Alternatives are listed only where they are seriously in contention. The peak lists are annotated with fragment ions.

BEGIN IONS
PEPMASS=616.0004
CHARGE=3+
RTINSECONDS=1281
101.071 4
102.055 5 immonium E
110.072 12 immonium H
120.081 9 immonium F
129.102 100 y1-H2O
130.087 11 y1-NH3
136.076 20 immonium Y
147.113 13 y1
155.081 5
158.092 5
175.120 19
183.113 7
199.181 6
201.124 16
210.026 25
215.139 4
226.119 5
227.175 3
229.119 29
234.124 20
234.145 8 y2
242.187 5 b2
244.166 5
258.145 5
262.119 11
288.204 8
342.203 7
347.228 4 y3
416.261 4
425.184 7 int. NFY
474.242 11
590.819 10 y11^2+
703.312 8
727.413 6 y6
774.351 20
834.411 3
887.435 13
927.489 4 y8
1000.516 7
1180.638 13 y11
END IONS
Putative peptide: LKNFYPGVAEHKDISK, 0.90
Mods: none
Calculated monoisotopic mass: 1844.9785 Da
Precursor mass error: +0.5 ppm
Matched intensity: 48%
Bonds covered: 7 of 15

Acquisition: Species of origin: Homo sapiens. The protein sample was treated with trypsin for digestion. Fragmented using HCD.